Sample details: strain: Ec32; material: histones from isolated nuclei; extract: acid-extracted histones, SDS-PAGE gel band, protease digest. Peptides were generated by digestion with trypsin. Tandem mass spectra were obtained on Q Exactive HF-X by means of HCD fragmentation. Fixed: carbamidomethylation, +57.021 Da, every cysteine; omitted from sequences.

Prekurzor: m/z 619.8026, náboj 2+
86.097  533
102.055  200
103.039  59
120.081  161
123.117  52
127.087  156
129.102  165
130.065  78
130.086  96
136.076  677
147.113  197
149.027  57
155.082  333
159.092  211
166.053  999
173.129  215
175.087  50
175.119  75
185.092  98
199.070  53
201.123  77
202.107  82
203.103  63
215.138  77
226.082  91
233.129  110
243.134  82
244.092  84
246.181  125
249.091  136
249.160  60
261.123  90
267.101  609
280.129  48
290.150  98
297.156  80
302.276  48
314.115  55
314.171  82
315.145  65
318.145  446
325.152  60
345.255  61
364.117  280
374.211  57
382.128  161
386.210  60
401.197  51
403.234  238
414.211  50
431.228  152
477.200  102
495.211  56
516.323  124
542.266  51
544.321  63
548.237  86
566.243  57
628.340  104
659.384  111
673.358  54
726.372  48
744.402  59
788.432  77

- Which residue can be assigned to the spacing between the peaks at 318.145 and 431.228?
  The separation is 113.083, consistent with leucine or isoleucine (L/I) at residue mass 113.084.

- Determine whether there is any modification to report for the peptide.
  Yes, it bears oxidation on M11.

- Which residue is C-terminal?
  M, that is, methionine.

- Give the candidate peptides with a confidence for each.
  GPYLLEALDTM[Oxidation]
Certainty: very high, 99%

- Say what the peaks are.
  86.10 L/I immonium | 102.06 E immonium | 127.09 a2 | 136.08 Y immonium | 155.08 b2 | 166.05 y1 | 203.10 y2-64 | 215.14 internal LE-28 | 233.13 internal PY-28 | 243.13 internal LE | 249.09 y2-18 | 261.12 internal PY | 267.10 y2 | 290.15 a3 | 314.17 internal LEA | 318.15 b3 | 364.12 y3-18 | 382.13 y3 | 403.23 a4 | 431.23 b4 | 477.20 y4-18 | 495.21 y4 | 548.24 y5-18 | 673.36 b6

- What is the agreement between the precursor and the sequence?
  Compared with the calculated m/z (619.8023), the error amounts to +0.5 ppm.